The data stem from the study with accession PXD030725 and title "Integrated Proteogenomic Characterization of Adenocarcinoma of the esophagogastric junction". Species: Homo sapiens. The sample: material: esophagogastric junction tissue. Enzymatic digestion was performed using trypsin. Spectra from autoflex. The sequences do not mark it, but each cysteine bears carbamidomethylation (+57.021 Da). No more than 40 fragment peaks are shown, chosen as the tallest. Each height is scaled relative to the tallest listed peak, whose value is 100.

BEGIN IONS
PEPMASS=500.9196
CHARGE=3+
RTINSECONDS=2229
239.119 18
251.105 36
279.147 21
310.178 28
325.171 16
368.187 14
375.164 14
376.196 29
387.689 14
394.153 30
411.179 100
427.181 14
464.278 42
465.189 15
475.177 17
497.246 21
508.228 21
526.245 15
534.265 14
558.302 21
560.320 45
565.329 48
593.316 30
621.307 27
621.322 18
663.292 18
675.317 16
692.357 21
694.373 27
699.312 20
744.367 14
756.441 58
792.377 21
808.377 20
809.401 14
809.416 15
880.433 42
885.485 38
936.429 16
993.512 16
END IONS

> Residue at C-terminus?
Lysine, i.e. K.

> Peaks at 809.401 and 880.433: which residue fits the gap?
The step is 71.032; alanine (A) has residue mass 71.037 and matches it.

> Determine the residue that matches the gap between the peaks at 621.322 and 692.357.
Observed difference: 71.035. Matching residue: alanine (A). Residue mass: 71.037.

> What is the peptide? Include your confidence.
CLHPLAN[Deamidated]ETFVAK, 99%

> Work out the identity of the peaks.
411.179 = b3 | 565.329 = y5 | 464.278 = y4 | 880.433 = y8 | 593.316 = a5 | 694.373 = y6 | 508.228 = b4 | 692.357 = b6 | 792.377 = y7-NH3 | 621.322 = b5 | 993.512 = y9 | 936.429 = b8 | 526.245 = internal PLAN[Deamidated]E | 809.401 = y7

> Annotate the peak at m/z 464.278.
It is y4 at m/z 464.278: the last 4 residues (FVAK), charge 1+.

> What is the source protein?
Four and a half LIM domains protein 1 (FHL1, Q13642), residues 71 to 83.

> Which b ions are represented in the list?
b3, b4, b5, b6 and b8.